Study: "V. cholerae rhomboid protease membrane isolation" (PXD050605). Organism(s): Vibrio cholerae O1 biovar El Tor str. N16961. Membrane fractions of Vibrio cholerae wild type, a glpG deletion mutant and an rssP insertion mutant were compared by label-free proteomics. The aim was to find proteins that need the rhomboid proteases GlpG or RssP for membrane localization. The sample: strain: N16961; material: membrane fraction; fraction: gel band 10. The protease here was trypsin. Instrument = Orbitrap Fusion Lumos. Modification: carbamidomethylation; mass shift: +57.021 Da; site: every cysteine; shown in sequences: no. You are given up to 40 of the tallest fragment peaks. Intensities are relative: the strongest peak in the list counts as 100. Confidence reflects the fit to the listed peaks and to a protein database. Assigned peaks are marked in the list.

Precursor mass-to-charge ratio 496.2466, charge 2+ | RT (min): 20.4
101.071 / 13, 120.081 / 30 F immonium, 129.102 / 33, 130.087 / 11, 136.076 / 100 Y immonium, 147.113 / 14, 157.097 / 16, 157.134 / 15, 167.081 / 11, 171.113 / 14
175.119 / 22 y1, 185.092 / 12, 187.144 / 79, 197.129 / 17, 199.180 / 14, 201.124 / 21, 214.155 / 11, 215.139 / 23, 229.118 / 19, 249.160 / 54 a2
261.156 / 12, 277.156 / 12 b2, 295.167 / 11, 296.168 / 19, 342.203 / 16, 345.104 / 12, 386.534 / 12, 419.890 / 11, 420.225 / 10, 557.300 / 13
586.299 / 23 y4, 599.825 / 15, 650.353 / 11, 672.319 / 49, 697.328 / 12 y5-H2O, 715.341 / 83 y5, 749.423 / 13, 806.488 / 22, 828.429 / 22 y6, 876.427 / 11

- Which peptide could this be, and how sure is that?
  YLETYFR
Estimated confidence: 0.98

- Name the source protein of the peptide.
  YicC family protein (VC_0209, Q9KVD7), residues 31 to 37.

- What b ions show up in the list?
  b2.